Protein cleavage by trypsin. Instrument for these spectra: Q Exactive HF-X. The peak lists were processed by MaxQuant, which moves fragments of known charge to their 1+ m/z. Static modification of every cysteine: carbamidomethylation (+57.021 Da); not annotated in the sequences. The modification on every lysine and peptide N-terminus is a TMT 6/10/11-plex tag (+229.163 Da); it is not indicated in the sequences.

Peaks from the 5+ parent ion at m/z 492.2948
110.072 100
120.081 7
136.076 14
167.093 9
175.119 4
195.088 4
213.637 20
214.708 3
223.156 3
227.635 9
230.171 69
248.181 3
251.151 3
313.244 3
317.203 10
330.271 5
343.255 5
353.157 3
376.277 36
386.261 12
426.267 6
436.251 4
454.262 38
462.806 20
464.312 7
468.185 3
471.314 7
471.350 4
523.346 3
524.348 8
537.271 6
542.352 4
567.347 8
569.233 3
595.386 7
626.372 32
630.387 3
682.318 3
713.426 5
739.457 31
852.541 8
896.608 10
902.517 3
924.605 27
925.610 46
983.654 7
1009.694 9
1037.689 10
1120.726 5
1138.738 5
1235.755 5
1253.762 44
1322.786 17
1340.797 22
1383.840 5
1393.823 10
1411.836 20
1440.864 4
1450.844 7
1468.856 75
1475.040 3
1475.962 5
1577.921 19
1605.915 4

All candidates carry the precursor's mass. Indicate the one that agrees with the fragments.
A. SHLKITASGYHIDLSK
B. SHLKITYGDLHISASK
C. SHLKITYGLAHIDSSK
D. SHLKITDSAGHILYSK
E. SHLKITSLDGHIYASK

Pick D, SHLKITDSAGHILYSK.

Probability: 0.99
Assignments: 376.277 [y1] | 626.372 [y3] | 739.457 [y4] | 852.541 [y5] | 317.203 [b1] | 454.262 [b2] | 227.635 [b2++] | 567.347 [b3] | 924.605 [b4] | 462.806 [b4++] | 1037.689 [b5] | 1138.738 [b6] | 1253.762 [b7] | 1340.797 [b8] | 1411.836 [b9] | 1468.856 [b10] | 1605.915 [b11] | 223.156 [y2-H2O++] | 436.251 [b2-H2O] | 1120.726 [b6-H2O] | 1235.755 [b7-H2O] | 1322.786 [b8-H2O] | 1393.823 [b9-H2O] | 1450.844 [b10-H2O] | 426.267 [a2] | 896.608 [a4] | 1009.694 [a5] | 1383.840 [a9] | 1440.864 [a10] | 1577.921 [a11] | 167.093 [internal GH-CO] | 195.088 [internal GH] | 251.151 [internal HL] | 353.157 [internal SAGH] | 471.350 [internal LK] | 110.072 [imm H] | 136.076 [imm Y] | 230.171 [intact tag]